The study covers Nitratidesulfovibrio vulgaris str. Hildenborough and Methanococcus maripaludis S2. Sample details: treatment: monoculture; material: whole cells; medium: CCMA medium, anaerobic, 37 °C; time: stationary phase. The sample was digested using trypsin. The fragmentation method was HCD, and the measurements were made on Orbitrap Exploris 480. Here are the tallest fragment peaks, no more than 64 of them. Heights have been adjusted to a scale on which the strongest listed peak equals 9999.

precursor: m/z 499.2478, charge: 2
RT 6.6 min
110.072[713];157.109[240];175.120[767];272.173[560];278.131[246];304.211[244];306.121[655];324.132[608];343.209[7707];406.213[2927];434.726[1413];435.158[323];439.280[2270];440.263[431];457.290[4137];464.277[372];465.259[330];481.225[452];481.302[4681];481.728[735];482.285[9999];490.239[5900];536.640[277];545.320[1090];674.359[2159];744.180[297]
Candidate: EGHEQNKR
How sure: high, 99%
Modified residues: none
Precursor mass error: +7.4 ppm
Bond coverage: 5 of 7
Neutral mass: 996.481 Da
Order not fixed by the main ion series: Q5-K7
Identified fragments: y1 = 175.120, y4 = 545.320, y5 = 674.359, y6(2+) = 406.213, y7(2+) = 434.726, b3 = 324.132, y1-H2O = 157.109, b3-H2O = 306.121, precursor-H2O(2+) = 490.239, H immonium = 110.072